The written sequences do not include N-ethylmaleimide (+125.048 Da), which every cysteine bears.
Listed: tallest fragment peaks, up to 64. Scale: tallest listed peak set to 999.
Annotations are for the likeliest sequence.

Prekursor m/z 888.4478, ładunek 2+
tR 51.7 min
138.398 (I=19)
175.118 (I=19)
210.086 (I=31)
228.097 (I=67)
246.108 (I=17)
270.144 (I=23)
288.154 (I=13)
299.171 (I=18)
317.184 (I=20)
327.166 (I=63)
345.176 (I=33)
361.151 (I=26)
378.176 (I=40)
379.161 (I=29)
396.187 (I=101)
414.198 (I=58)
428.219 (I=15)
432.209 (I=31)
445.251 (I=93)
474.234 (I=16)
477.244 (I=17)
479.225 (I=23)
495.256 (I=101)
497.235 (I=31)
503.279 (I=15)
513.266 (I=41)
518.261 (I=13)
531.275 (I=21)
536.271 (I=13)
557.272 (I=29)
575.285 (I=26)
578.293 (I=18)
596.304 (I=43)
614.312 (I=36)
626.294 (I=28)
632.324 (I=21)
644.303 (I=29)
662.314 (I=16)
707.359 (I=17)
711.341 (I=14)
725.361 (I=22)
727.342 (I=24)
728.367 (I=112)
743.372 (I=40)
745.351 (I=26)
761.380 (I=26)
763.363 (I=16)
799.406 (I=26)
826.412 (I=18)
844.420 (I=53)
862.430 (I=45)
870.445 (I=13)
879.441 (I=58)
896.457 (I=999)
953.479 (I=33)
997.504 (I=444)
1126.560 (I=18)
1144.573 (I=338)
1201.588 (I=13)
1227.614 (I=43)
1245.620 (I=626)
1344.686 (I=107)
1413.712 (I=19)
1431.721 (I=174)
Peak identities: 896.457 y9, 1245.620 y12, 997.504 y10, 1144.573 y11, 1431.721 y14, 728.367 y7, 1344.686 y13, 445.251 y4, 228.097 b3-H2O, 327.166 b4-H2O, 414.198 b5-H2O, 879.441 precursor-H2O++, 862.430 b9-H2O, 1227.614 y12-H2O, 513.266 b6-H2O, 614.312 b7-H2O, 345.176 b4, 432.209 b5, 799.406 y8, 761.380 b8-H2O, 270.144 int. TPA, 632.324 b7, 531.275 b6, 317.184 a4, 175.118 y1, 1413.712 y14-H2O, 1126.560 y11-H2O, 707.359 y14-H2O++, 246.108 b3, 503.279 a6, 711.341 y7-NH3, 288.154 int. STV
Putative IDs:
* GSTVSVTFTPAPADQAAR | confident, 99%
Modified residues: none
Formula: C76H122N22O27
Calculated monoisotopic mass: 1774.8850 Da
Share of listed intensity explained: 79%
Stretches of unproven order: G1-T3, P12-D14, Q15-A17

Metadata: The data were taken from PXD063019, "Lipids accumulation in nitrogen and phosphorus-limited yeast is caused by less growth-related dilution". The study covers Yarrowia lipolytica and Rhodotorula toruloides. The sample: strain: IFO0880; material: cells; method: label-free data-dependent acquisition, Orbitrap Fusion Lumos. The protease here was trypsin. Tandem mass spectra were obtained by HCD.